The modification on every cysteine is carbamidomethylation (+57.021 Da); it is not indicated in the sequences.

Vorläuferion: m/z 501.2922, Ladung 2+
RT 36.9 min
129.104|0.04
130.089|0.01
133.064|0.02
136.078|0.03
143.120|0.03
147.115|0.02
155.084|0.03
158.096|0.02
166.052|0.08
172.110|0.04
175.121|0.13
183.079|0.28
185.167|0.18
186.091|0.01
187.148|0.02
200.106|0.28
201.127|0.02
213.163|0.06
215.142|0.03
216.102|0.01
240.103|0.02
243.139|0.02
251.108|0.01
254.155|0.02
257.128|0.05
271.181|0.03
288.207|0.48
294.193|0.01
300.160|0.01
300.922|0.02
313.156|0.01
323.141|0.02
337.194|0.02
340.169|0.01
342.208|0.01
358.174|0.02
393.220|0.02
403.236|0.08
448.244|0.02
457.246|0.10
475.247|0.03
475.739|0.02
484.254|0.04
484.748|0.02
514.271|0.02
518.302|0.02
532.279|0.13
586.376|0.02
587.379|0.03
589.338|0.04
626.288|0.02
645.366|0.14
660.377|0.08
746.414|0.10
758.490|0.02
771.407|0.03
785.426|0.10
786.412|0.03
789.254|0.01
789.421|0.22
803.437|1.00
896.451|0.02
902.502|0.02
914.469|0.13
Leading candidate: VIEAATEIR
Chance of being right: 99%
Mods: none
Matched intensity: 29%
Backbone bonds with an ion: 7 of 8
Protein's organism: Carnobacterium maltaromaticum
Neutral mass: 1000.570 Da
Fragment assignments: y2 288.207 | y7 789.421 | a2 185.167 | y1 175.121 | y6 660.377 | b2 213.163 | y5 589.338 | y2-NH3 271.181 | y7-H2O 771.407 | y4 518.302 | y8 902.502 | y1-NH3 158.096 | b3 342.208
Likely co-fragmented peptide: AQGTLEDLR (2+, m/z 501.77): b2 200.106 | b3 257.128 | b4 358.174 | y3 403.236 | y4 532.279 | y5 645.366 | y6 746.414 | y7 803.437

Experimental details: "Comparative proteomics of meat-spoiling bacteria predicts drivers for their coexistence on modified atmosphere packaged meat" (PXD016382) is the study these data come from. Recorded for this sample: material: bacterial cells; medium: meat simulation medium; time: exponential growth phase. The protease here was trypsin. These are HCD spectra acquired on Q Exactive HF-X.